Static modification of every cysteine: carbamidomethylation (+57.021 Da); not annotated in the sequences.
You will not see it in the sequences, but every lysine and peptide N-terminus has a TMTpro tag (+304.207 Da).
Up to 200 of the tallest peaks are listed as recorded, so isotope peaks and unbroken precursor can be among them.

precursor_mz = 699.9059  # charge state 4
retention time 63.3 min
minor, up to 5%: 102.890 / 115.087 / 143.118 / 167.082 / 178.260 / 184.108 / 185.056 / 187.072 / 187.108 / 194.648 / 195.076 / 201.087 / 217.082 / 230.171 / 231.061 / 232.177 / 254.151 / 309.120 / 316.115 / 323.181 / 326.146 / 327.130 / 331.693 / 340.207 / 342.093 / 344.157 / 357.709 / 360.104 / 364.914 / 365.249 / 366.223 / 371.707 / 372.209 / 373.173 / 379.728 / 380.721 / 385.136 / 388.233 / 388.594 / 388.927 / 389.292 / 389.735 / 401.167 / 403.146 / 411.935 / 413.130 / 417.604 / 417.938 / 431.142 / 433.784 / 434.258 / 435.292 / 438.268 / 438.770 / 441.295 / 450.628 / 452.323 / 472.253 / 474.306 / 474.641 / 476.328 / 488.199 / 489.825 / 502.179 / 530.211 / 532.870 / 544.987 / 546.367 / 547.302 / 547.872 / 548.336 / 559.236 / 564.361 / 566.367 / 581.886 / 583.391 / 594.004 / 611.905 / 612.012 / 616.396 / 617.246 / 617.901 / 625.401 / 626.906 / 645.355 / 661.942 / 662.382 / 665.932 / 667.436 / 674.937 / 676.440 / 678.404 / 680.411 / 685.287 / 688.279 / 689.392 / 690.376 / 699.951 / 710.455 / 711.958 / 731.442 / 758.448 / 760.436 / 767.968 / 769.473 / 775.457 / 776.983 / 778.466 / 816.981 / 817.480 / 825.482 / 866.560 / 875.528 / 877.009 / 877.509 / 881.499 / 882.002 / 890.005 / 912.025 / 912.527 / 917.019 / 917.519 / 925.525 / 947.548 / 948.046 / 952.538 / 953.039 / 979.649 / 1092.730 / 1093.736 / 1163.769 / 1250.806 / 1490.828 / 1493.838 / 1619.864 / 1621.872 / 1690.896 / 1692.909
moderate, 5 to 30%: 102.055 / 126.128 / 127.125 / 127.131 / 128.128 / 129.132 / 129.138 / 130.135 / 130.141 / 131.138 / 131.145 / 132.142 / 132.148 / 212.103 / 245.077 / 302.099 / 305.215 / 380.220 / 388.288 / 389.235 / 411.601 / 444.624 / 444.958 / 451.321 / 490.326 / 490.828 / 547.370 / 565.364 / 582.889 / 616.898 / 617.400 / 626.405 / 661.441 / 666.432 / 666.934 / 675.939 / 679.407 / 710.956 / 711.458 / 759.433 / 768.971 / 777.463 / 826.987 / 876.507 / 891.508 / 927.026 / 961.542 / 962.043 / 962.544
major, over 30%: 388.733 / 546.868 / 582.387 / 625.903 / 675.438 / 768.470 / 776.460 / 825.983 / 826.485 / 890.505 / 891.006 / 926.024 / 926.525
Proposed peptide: EKLIASVADDEAAVPNNK
Chance of being right: 0.99
Not ruled out: n/a
Error: +3.4 ppm; Share of listed intensity explained: 86%; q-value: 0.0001; Protein: L-lactate dehydrogenase B chain (Ldhb, P16125)
Ions assigned:
776.460: y4
825.983: b10²⁺
890.505: b11²⁺
388.733: y4²⁺
926.024: b12²⁺
625.903: b6²⁺
891.006: b11²⁺ iso1
826.485: b10²⁺ iso1
675.438: b7²⁺
582.387: b5²⁺
926.525: b12²⁺ iso1
768.470: b9²⁺
546.868: b4²⁺
710.956: b8²⁺
616.898: b6-H2O²⁺
777.463: y4 iso1
961.542: b13²⁺
565.364: y2
666.432: b7-H2O²⁺
131.138: tag reporter
679.407: y3
132.148: tag reporter
626.405: b6²⁺ iso1
490.326: b3²⁺
962.043: b13²⁺ iso1
768.971: b9²⁺ iso1
675.939: b7²⁺ iso1
132.142: tag reporter
711.458: b8²⁺ iso1
451.321: y1
389.235: y4²⁺ iso1
131.145: tag reporter
212.103: internal PN
582.889: b5²⁺ iso1
617.400: b6-H2O²⁺ iso1
547.370: b4²⁺ iso1
380.220: y4-NH3²⁺
891.508: b11²⁺ iso2
927.026: b12²⁺ iso2
666.934: b7-H2O²⁺ iso1
245.077: internal DE
826.987: b10²⁺ iso2
759.433: y4-NH3
130.135: tag reporter
129.138: tag reporter
127.125: tag reporter
130.141: tag reporter
305.215: cleaved tag
129.132: tag reporter
127.131: tag reporter
126.128: tag reporter
128.128: tag reporter
102.055: imm. E
302.099: internal ADD
962.544: b13²⁺ iso2
490.828: b3²⁺ iso1
360.104: internal DDE
662.382: y3-NH3
431.142: internal ADDE
438.268: y5²⁺
566.367: y2 iso1
433.784: b2²⁺
231.061: internal DD
680.411: y3 iso1
769.473: b9²⁺ iso2
711.958: b8²⁺ iso2
875.528: y5
778.466: y4 iso2
1092.730: b4
881.499: b11-H2O²⁺
326.146: internal PNN
676.440: b7²⁺ iso2
316.115: internal DEA
434.258: b1
617.901: b6-H2O²⁺ iso2
917.019: b12-H2O²⁺
917.519: b12-H2O²⁺ iso1
184.108: internal PN-CO
626.906: b6²⁺ iso2
548.336: y2-NH3
816.981: b10-H2O²⁺
1163.769: b5
667.436: b7-H2O²⁺ iso2
760.436: y4-NH3 iso1
583.391: b5²⁺ iso2
380.721: y4-NH3²⁺ iso1
952.538: b13-H2O²⁺
882.002: b11-H2O²⁺ iso1
979.649: b3
452.323: y1 iso1
187.072: internal AD
340.207: y3²⁺
401.167: internal VADD
547.872: b4²⁺ iso2
331.693: y3-NH3²⁺
758.448: y4-H2O
342.093: internal DDE-H2O
201.087: internal EA
1093.736: b4 iso1
817.480: b10-H2O²⁺ iso1
866.560: b2
389.735: y4²⁺ iso2
953.039: b13-H2O²⁺ iso1
438.770: y5²⁺ iso1
373.173: internal SVAD
1250.806: b6
217.082: internal DE-CO
187.108: internal SV

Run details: The sample originates from Mus musculus. Experimental condition: material: heart. Peptides were generated by digestion with trypsin. Which instrument and fragmentation? Orbitrap Fusion Lumos and HCD.